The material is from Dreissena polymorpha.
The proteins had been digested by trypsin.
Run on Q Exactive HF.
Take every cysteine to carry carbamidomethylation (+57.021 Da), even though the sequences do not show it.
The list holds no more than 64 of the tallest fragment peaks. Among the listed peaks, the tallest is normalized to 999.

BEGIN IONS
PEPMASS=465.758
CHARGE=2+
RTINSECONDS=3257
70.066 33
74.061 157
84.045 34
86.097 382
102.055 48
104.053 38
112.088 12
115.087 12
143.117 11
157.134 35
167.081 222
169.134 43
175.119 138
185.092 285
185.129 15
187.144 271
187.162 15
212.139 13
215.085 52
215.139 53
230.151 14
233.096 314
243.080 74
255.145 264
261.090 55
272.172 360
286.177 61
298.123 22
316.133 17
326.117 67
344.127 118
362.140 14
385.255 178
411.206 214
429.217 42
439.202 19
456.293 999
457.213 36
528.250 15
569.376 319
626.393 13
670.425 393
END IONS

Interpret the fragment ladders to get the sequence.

The 2+ precursor ion, m/z 465.758, has neutral mass 929.501 Da.

y ladder from the C-terminus, baseline water + proton = 19.018:
y1 175.119: +156.101 = R
y2 272.172: +97.053 = P
y3 385.255: +113.083 = L/I
y4 456.293: +71.038 = A
y5 569.376: +113.083 = L/I
y6 670.425: +101.049 = T
From: last y ion; to: whole peptide (MH+); difference: 260.08 = a gap that could be E + M

b ladder (N-terminus first), start = proton (1.007):
b2 261.090: +260.083 = a gap that could be E + M
b3 362.140: +101.050 = T

So far the sequence reads <gap 260.083>TLALPR, with masses in place of the unread parts. Leu and Ile weigh the same, so both are written L.

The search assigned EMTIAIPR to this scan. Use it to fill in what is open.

- EM: calculated 260.083, observed 260.083
Peptide mass: 929.500 Da (calculated).

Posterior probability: 99%
Peak annotations: 70.066: imm(P), 74.061: imm(T), 84.045: imm(E-H2O), 86.097: imm(L/I), 102.055: a1, 104.053: imm(M), 112.088: imm(R-NH3), 157.134: int IA-CO, 175.119: y1, 185.129: int IA, 187.144: int TI-CO, 215.139: int TI, 233.096: a2, 243.080: b2-H2O, 255.145: y2-NH3, 261.090: b2, 272.172: y2, 286.177: int TIA, 344.127: b3-H2O, 362.140: b3, 385.255: y3, 456.293: y4, 457.213: b4-H2O, 528.250: b5-H2O, 569.376: y5, 670.425: y6